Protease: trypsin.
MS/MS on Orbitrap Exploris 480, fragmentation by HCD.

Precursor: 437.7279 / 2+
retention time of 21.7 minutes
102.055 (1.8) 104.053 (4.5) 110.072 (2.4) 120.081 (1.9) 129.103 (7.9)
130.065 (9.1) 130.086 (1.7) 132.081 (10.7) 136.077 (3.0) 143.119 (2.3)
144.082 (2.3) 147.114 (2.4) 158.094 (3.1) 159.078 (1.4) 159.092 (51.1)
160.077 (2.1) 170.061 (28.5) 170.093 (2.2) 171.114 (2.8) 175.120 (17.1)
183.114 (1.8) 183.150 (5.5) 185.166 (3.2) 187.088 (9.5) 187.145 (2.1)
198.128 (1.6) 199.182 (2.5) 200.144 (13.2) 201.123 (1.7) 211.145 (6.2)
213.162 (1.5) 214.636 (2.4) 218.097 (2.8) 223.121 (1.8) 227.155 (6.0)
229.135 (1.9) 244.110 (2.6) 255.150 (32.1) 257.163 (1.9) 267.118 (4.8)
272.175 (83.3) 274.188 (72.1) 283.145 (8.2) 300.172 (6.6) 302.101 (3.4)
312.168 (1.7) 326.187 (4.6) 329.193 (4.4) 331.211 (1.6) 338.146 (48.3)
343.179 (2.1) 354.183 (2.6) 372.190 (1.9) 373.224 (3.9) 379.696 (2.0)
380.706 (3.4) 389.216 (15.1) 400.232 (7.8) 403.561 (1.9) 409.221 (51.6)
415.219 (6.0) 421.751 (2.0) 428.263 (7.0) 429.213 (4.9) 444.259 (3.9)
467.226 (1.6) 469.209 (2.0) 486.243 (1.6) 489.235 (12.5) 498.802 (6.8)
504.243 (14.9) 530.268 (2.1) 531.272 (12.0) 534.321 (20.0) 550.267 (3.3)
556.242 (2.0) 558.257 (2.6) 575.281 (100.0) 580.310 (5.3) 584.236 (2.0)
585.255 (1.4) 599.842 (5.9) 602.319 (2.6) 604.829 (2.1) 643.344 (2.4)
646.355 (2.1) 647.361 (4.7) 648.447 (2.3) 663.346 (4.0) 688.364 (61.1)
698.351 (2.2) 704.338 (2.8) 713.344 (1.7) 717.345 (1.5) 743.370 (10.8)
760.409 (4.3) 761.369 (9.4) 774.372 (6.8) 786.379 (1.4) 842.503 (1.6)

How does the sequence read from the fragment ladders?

The neutral mass calculated from the precursor m/z 437.7279 and charge 2+ is 873.441 Da.

The y-ion series, read from the C-terminus, with a start of 19.018 (water plus a proton):
y1 175.120: +156.102 = R
y2 274.188: +99.068 = V
y3 389.216: +115.028 = D
y4 504.243: +115.027 = D
y5 575.281: +71.038 = A
y6 688.364: +113.083 = L/I
Step from the last y ion to MH+: 186.08 = W

It matches WLADDVR, which is 873.434 Da by calculation. These steps cannot tell L from I.

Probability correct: 0.99
Peak annotations: 575.281: y5 | 272.175: a2 | 274.188: y2 | 688.364: y6 | 159.092: Imm-W | 175.120: y1 | 389.216: y3 | 504.243: y4 | 300.172: b2 | 429.213: prec-NH3²⁺ | 302.101: int ADD | 158.094: y1-NH3 | 558.257: y5-NH3 | 244.110: y4-NH3²⁺ | 257.163: y2-NH3 | 372.190: y3-NH3